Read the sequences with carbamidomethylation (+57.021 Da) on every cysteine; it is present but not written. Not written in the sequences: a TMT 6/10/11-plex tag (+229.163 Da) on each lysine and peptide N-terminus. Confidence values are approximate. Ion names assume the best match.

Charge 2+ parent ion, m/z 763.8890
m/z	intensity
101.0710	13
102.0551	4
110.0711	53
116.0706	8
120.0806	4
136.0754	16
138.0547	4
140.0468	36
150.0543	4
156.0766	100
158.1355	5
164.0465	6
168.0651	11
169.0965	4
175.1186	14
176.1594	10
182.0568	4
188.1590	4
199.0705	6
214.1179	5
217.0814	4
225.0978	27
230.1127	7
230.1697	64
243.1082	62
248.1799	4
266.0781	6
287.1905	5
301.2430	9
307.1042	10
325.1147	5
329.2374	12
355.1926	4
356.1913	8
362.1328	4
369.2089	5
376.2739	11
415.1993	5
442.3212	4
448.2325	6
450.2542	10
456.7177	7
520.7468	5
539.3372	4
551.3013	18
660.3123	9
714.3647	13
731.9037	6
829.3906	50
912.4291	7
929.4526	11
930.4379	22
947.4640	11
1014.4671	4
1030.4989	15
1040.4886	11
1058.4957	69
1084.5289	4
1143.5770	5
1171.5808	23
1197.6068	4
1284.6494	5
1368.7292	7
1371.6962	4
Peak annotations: y1 (156.0766), b7 (1058.4957), cleaved tag (230.1697), y2 (243.1082), H immonium (110.0711), b5 (829.3906), y2-H2O (225.0978), b8 (1171.5808), b6 (930.4379), b3 (551.3013), Y immonium (136.0754), a7 (1030.4989), Q immonium (101.0710), b4 (714.3647), b7-H2O (1040.4886), b2 (450.2542), y3 (356.1913), TQ internal (230.1127), b6-H2O (912.4291), DT-H2O internal (199.0705), b1 (287.1905), b10 (1371.6962), DT internal (217.0814)
Best hit: GYTYDTQIISH
Confidence in the match: 99%
Alternative assignments: none found
Modified residues: only the fixed ones
Calculated mass: 1525.7616 Da
Precursor error: +1.2 ppm
Intensity explained: 68%
From protein: polyribonucleotide nucleotidyltransferase (NEMVEDRAFT_v1g30443, A7RP27)
Protein positions: 93-103
Precursor neutral mass: 1525.763 Da
Cleavage: one end was not made by the enzyme
Residues the ladder does not order: none

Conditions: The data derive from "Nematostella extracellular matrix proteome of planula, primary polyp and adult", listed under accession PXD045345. Species sampled: Nematostella vectensis. The sample: material: decellularized mesoglea (extracellular matrix). Digestion: trypsin. Source instrument: Q Exactive.